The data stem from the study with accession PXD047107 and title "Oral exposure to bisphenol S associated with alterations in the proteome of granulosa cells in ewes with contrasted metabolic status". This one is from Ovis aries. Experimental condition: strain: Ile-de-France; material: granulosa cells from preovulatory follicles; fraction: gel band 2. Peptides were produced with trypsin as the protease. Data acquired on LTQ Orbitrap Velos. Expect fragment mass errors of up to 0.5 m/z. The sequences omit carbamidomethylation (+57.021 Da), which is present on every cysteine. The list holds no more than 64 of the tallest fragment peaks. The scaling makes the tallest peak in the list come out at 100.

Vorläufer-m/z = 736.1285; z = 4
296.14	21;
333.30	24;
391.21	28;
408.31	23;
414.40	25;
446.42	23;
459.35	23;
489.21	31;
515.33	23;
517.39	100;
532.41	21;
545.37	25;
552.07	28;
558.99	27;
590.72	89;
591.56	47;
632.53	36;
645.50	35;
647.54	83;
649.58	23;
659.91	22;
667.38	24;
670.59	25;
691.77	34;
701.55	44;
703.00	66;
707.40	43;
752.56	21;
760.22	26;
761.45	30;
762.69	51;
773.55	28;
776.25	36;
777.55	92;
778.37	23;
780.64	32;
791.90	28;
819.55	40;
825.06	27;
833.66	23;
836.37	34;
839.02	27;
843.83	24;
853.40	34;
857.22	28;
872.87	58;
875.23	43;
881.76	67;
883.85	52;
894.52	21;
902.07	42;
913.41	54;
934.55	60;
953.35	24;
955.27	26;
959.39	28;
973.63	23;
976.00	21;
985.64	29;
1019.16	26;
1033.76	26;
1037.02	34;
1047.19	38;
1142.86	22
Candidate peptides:
1) GFPIKEDFLEQSEQLFGAKPM(+15.99)SLTGR: confident, 99%
Calculated monoisotopic mass: 2940.4691 Da | Matched intensity: 30% | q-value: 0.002 | Neutral mass: 2940.485 Da | Order not fixed by the main ion series: G1-F2, P3-F8, E13-Q14, G17-A18, P20-S22, T24-R26
Fragment annotation:
777.55 y7
647.54 y12(2+)
881.76 b15(2+)
934.55 b8
913.41 y24(3+)
883.85 y16(2+)
819.55 y15(2+)
632.53 y17(3+)
776.25 y14(2+)
825.06 b14(2+)
955.27 b16(2+)
1033.76 y10
1019.16 b18(2+)
333.30 y3
446.42 y4
778.37 y7 isotope